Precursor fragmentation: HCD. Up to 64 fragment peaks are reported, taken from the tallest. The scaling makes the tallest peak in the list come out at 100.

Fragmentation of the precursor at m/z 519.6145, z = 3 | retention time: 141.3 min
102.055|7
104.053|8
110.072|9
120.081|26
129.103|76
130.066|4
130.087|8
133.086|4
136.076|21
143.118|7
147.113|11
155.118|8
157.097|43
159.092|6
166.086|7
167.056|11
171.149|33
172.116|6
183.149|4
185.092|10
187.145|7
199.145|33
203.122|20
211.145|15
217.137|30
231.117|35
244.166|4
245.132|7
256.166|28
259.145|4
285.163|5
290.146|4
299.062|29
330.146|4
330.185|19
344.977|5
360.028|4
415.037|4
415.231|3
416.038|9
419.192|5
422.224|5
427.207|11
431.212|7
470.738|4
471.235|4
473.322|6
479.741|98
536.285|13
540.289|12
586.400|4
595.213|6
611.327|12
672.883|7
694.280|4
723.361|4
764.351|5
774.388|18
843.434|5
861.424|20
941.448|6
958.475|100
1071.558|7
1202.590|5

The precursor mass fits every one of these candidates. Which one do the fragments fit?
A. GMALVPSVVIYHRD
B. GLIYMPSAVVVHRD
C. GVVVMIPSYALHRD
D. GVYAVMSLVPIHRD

C: GVVVMIPSYALHRD.

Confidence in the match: 99%
Fragment annotation: 104.053 [imm(M)]; 110.072 [imm(H)]; 129.103 [a2]; 136.076 [imm(Y)]; 157.097 [b2]; 171.149 [int(VV-CO)]; 183.149 [int(IP-CO)]; 185.092 [int(PS)]; 199.145 [int(VV)]; 203.122 [int(VM-CO)]; 211.145 [int(IP)]; 217.137 [int(MI-CO)]; 231.117 [int(VM)]; 245.132 [int(MI)]; 256.166 [b3]; 290.146 [y2]; 330.185 [int(VVM)]; 419.192 [int(PSYA)]; 427.207 [y3]; 431.212 [y7(2+)]; 470.738 [y8-H2O(2+)]; 479.741 [y8(2+)]; 536.285 [y9(2+)]; 540.289 [y4]; 611.327 [y5]; 774.388 [y6]; 861.424 [y7]; 941.448 [y8-NH3]; 958.475 [y8]; 1071.558 [y9]; 1202.590 [y10]